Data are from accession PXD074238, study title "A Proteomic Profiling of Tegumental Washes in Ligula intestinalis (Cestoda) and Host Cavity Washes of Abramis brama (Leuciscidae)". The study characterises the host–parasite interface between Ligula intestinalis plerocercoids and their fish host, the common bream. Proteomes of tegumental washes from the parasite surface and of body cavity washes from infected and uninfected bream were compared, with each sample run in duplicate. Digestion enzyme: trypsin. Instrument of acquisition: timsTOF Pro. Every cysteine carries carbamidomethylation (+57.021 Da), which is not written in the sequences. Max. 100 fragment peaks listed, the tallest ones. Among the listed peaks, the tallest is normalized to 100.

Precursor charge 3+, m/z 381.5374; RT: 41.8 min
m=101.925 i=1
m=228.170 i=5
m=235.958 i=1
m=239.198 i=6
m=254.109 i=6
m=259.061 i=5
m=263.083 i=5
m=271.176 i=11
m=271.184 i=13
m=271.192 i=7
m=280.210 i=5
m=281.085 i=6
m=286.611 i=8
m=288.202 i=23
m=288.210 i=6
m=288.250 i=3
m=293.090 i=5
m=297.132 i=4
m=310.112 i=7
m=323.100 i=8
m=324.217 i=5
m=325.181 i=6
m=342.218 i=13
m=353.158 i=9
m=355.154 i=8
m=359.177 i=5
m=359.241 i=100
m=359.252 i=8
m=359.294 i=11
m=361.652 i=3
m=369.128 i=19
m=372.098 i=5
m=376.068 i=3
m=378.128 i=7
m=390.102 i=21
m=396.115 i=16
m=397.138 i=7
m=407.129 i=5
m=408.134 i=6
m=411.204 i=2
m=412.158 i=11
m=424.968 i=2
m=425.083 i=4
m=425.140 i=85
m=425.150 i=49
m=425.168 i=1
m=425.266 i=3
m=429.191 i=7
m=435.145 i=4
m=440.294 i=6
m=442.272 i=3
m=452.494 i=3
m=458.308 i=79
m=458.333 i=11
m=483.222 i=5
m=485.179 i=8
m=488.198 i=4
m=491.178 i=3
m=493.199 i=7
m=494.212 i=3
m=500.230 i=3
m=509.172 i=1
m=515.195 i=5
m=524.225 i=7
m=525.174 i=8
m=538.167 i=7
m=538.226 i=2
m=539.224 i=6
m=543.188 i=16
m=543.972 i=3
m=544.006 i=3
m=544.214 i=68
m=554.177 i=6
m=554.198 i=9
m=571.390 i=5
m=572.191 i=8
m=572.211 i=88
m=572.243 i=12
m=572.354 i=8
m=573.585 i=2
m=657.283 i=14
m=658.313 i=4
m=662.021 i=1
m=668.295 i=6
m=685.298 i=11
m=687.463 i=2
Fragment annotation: 288.202 [y2] | 359.241 [y3] | 458.308 [y4] | 571.390 [y5] | 310.112 [b3] | 425.140 [b4] | 572.211 [b5] | 286.611 [b5++] | 685.298 [b6] | 271.176 [y2-NH3] | 342.218 [y3-NH3] | 407.129 [b4-H2O] | 554.198 [b5-H2O] | 544.214 [a5] | 378.128 [internal DDF]
Plausible peptides:
1) GHDDFIVALR (prob. 99%)
Molecular formula: C51H79N15O15; Precursor mass error: +2.1 ppm; Matched intensity: 52%; Bond coverage: 6 of 9; Precursor neutral mass: 1141.590 Da